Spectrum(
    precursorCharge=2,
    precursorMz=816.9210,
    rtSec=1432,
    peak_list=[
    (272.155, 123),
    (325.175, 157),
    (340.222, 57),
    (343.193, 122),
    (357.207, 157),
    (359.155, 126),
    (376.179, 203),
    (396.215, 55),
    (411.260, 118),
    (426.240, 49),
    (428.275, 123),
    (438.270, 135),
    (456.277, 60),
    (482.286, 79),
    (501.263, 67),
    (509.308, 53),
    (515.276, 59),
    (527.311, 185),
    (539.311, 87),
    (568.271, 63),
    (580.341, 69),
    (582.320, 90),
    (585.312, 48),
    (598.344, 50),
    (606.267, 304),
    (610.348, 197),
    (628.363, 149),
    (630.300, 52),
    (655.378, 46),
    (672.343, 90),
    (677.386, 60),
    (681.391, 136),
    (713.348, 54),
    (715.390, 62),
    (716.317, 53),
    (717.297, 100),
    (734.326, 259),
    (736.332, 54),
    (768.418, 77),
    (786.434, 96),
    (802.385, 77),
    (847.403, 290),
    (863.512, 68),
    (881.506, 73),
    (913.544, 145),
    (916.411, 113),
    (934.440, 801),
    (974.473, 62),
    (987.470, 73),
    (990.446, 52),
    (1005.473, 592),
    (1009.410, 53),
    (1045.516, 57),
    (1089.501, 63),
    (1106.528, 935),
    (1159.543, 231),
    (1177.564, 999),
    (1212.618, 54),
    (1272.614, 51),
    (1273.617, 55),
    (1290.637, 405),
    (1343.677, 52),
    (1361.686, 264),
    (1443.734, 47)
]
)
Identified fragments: y3 +KDN (376.179), y5 +TE (606.267), y6 +Q (734.326), y7 +L (847.403), y8 +S (934.440), y9 +A (1005.473), y10 +T (1106.528), y11 +A (1177.564), y12 +L (1290.637), y13 +A (1361.686), b3 +TAV (272.155), b4 +A (343.193), b5 +L (456.277), b6 +A (527.311), b7 +T (628.363), b9 +AS (786.434), y3-NH3 (359.155), y6-H2O (716.317), y6-NH3 (717.297), y8-H2O (916.411), y9-H2O (987.470), y10-NH3 (1089.501), y11-H2O (1159.543), y12-H2O (1272.614), y12-NH3 (1273.617), y13-H2O (1343.677), y13-H2O++ (672.343), y14-NH3 (1443.734), b4-H2O (325.175), b5-H2O (438.270), b6-H2O (509.308), b7-H2O (610.348), b8-H2O (681.391), b9-H2O (768.418), b10-H2O (881.506), int(ALAT) (357.207)
Proposed peptides:
  TAVALATASLQTEKDN - 0.99
PTMs: none
Elemental formula: C68H117N19O27
Precursor error: -5.6 ppm
Explained intensity: 80%
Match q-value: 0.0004
Source protein: GA-binding protein alpha chain (GABPA, Q06546)
Location: 439-454
Species: Homo sapiens
Residues whose order the peaks leave open: T1-V3, T12-E13, K14-N16

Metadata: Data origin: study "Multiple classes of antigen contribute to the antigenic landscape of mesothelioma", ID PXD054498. The sample was obtained from Homo sapiens. Sample conditions: material: pleural effusion cells; clinical group: epithelioid malignant pleural mesothelioma; extract: HLA class I peptides (W6/32 immunoprecipitation). No protease was added before measurement. Measured on Bruker Daltonics timsTOF series.